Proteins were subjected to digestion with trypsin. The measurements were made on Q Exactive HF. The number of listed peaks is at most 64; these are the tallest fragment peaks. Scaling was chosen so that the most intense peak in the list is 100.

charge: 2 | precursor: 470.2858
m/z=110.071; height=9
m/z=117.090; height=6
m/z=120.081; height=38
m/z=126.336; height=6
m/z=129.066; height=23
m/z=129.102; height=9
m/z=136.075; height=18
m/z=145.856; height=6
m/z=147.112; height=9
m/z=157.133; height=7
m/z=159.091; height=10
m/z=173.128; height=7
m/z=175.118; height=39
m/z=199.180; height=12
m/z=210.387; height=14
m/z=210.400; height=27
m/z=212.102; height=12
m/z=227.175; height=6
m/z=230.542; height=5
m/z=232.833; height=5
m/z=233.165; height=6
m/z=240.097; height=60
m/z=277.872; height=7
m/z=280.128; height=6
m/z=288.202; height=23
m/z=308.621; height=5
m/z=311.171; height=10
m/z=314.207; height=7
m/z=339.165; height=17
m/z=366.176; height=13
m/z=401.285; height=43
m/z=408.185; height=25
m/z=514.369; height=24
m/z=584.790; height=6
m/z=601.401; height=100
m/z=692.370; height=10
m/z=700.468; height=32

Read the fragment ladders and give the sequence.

The precursor ion at m/z 470.2858 carries charge 2+, so its neutral mass is 938.557 Da.

y ladder as read from the C-terminus, with water plus a proton (19.018) as the base:
y1 175.118: +156.100 = R
y2 288.202: +113.084 = L/I
y3 401.285: +113.083 = L/I
y4 514.369: +113.084 = L/I
y5 601.401: +87.032 = S
y6 700.468: +99.067 = V
Last y ion to MH+: 239.10 = a stretch of undetermined residues

Here is the b series, read from the N-terminus and starting from a proton (1.007):
b? 240.097: +239.090 = a stretch of undetermined residues
b? 339.165: +99.068 = V

Reading, N- to C-terminus: {239.090}VSLLLR (unresolved stretches are given as masses). Each L may be isoleucine.

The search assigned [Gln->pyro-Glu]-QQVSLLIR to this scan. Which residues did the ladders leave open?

239.090: [Gln->pyro-Glu]-QQ, 239.091 by calculation
The whole peptide comes to 938.555 Da, against 938.557 measured.

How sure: confident, 99%
Ions assigned: y5 601.401 | b2 240.097 | y3 401.285 | y1 175.118 | y6 700.468 | b4-H2O 408.185 | y4 514.369 | y2 288.202 | b3 339.165 | a2 212.102 | internal LL-CO 199.180 | a3 311.171 | internal SLL 314.207 | internal LL 227.175